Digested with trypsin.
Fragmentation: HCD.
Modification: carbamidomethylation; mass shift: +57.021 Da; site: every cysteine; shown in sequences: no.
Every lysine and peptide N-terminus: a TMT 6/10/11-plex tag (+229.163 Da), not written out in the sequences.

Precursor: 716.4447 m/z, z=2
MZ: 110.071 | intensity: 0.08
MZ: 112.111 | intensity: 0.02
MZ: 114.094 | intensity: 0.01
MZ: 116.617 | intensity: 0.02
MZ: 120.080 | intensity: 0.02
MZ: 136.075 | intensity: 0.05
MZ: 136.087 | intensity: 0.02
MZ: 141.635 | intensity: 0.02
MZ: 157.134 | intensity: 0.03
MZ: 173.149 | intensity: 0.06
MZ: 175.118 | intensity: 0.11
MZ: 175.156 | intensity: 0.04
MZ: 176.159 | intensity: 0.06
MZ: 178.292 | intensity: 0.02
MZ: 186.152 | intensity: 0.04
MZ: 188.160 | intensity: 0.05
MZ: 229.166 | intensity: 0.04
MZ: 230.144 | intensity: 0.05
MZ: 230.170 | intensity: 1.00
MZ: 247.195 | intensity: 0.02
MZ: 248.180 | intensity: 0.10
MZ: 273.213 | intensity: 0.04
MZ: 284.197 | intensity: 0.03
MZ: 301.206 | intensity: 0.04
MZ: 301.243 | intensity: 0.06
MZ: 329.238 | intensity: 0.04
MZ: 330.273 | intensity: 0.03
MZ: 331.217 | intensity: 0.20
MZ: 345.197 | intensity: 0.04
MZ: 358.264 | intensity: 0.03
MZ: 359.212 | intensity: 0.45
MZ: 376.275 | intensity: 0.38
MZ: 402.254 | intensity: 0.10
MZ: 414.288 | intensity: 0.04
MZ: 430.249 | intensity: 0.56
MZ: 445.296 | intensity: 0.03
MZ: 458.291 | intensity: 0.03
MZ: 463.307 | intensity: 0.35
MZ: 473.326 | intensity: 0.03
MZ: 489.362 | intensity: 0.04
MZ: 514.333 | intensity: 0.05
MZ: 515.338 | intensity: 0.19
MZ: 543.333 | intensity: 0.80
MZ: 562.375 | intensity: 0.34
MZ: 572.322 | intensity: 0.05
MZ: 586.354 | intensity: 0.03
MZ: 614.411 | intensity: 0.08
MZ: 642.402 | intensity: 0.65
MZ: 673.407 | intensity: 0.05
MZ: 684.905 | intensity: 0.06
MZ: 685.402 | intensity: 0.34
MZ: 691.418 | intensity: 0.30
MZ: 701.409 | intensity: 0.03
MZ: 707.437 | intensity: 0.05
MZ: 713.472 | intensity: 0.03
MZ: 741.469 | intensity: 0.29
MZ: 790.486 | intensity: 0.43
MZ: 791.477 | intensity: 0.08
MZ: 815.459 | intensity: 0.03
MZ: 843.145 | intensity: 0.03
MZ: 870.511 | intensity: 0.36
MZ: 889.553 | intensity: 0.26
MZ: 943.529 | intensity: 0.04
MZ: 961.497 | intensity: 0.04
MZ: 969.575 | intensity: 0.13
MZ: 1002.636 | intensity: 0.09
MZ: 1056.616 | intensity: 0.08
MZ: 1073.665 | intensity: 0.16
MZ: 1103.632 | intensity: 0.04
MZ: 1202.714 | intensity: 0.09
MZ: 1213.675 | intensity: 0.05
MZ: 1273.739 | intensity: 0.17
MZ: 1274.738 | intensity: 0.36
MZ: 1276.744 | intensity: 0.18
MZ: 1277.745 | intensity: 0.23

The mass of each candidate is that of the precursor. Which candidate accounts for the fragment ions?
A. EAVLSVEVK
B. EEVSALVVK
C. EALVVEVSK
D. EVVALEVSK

Result: C, EALVVEVSK. Matched b and y ion counts: 8 for A, 4 for B, 15 for C and 10 for D.

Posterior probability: 99%
Peak labels: tag ion (230.170) | internal ALV (284.197) | a1+ (331.217) | y1-H2O+ (358.264) | b1+ (359.212) | y1+ (376.275) | a2+ (402.254) | b2+ (430.249) | y2-H2O+ (445.296) | y2+ (463.307) | a3+ (515.338) | b3+ (543.333) | y3+ (562.375) | a4+ (614.411) | b4+ (642.402) | y4-H2O+ (673.407) | y4+ (691.418) | parent-H2O++ (707.437) | a5+ (713.472) | b5+ (741.469) | y5+ (790.486) | b6+ (870.511) | y6+ (889.553) | b7+ (969.575) | y7+ (1002.636) | b8+ (1056.616)